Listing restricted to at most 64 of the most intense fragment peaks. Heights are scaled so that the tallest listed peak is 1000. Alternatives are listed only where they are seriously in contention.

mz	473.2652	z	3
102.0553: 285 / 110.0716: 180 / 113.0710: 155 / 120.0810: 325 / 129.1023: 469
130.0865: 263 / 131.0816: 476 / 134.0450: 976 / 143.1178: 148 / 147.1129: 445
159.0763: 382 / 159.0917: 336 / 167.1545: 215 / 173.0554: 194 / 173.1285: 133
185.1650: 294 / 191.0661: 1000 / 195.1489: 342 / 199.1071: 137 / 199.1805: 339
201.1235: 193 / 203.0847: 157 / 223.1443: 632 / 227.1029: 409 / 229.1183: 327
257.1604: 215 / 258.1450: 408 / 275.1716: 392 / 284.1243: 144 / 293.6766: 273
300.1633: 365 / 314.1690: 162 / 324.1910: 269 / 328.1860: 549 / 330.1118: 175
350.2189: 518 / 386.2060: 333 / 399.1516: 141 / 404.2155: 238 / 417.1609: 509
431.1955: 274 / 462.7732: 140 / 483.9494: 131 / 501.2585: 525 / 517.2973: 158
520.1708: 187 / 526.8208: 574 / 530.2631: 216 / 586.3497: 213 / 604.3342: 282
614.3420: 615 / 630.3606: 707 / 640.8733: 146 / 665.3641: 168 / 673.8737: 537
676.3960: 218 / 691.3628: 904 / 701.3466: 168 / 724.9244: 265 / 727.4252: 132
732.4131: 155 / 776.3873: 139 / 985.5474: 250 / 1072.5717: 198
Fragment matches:
- 147.11: y(1)
- 275.17: y(2)
- 404.22: y(3)
- 517.30: y(4)
- 604.33: y(5)
- 691.36: y(6)
- 630.36: y(10)++
- 673.87: y(11)++
- 159.08: b(2)
- 501.26: b(4)
- 614.34: b(5)
- 727.43: b(6)
- 129.10: y(1)-H2O
- 130.09: y(1)-NH3
- 257.16: y(2)-H2O
- 258.15: y(2)-NH3
- 386.21: y(3)-H2O
- 665.36: y(11)-NH3++
- 131.08: a(2)
- 586.35: a(5)
- 102.06: imm(E)
- 159.09: imm(W)
Proposed sequence: ASWRIISSIEQK, very strong
Molecular formula: C63H104N18O19; Monoisotopic mass: 1416.7725 Da; Matched intensity: 41%; Cleavages seen: 10 of 11; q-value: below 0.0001; From protein: 14-3-3 protein epsilon (Ywhae, P62259); Location: 58-69

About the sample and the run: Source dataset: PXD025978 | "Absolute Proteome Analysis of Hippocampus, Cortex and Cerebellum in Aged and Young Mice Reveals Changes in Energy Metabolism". The origin of the sample is Mus musculus. The sample was digested using trypsin. Data were collected with HCD fragmentation on Q Exactive HF.